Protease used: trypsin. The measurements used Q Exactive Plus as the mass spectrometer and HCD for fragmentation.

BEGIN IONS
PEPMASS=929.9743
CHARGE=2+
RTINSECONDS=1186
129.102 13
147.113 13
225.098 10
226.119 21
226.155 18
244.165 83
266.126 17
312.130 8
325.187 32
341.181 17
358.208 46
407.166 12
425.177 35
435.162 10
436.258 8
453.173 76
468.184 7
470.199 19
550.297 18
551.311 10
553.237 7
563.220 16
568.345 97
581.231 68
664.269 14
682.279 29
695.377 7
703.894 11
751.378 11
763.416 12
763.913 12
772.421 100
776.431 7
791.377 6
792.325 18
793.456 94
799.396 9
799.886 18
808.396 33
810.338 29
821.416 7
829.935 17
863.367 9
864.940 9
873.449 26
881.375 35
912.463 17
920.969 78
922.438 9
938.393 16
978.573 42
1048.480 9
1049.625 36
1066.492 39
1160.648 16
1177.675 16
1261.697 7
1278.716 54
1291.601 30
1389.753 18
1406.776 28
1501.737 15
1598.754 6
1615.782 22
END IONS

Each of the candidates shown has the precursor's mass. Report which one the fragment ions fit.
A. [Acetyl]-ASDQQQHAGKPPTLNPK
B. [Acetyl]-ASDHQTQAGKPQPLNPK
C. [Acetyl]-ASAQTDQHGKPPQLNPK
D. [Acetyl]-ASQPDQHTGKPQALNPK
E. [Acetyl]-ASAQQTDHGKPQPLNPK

Answer: B, [Acetyl]-ASDHQTQAGKPQPLNPK.

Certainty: secure, 99%
Fragment matches: y1-H2O 129.102; y1 147.113; PQ internal 226.119; y2-H2O 226.155; y2 244.165; HQ internal 266.126; PLN internal 325.187; y3-NH3 341.181; y3 358.208; a4 425.177; b4-H2O 435.162; PQPL internal 436.258; b4 453.173; SDHQ internal 468.184; PQPLN internal 550.297; a5 553.237; b5-H2O 563.220; y5 568.345; b5 581.231; b6-H2O 664.269; b6 682.279; y13-NH3^2 695.377; y13^2 703.894; b14^2 751.378; y14-H2O^2 763.416; y14-NH3^2 763.913; y14^2 772.421; y7-NH3 776.431; b7-H2O 792.325; y7 793.456; b15-H2O^2 799.396; b15-NH3^2 799.886; b15^2 808.396; b7 810.338; y15-NH3^2 821.416; y15^2 829.935; b8-H2O 863.367; y16-NH3^2 864.940; y16^2 873.449; b8 881.375; prec-H2O^2 920.969; b9 938.393; y9 978.573; b10-H2O 1048.480; b10 1066.492; y11-NH3 1160.648; y11 1177.675; y12-NH3 1261.697; y12 1278.716; b12 1291.601; y13-NH3 1389.753; y13 1406.776; b14 1501.737; b15-NH3 1598.754; b15 1615.782